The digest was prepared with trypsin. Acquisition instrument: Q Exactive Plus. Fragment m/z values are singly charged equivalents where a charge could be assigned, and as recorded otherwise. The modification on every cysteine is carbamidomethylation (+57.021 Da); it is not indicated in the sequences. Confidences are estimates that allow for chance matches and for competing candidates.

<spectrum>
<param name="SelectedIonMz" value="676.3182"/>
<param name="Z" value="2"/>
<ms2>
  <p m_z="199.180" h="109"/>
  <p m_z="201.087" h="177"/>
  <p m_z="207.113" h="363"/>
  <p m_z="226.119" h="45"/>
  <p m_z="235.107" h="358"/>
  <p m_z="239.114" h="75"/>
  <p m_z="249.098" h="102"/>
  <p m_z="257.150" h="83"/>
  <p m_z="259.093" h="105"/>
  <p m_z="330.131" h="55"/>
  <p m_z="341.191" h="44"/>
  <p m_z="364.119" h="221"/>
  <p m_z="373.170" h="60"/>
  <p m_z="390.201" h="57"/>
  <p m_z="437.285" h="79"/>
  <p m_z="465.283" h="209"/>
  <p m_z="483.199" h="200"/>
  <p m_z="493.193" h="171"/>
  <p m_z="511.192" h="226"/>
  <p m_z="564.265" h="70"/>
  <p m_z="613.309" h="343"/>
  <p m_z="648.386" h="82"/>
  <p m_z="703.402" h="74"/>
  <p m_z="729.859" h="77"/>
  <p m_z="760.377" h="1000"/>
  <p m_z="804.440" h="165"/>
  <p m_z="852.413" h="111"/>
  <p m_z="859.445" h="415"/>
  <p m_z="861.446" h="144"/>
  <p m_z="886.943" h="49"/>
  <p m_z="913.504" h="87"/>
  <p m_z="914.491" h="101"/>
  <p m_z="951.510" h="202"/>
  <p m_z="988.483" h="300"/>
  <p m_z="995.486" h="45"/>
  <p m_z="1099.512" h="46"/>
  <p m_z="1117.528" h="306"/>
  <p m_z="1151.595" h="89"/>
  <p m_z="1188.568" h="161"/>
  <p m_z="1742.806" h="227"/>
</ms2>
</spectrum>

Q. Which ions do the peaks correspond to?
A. 613.309 is y4 | 760.377 is y5 +F | 859.445 is y6 +V | 988.483 is y7 +E | 1117.528 is y8 +E | 1188.568 is y9 +A | 235.107 is b2 +YA | 493.193 is b4 +EE | 1099.512 is y8-H2O | 207.113 is a2 | 201.087 is int. AE | 259.093 is int. EE | 330.131 is int. AEE

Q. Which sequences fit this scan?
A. YAEEVFYFQR (99%)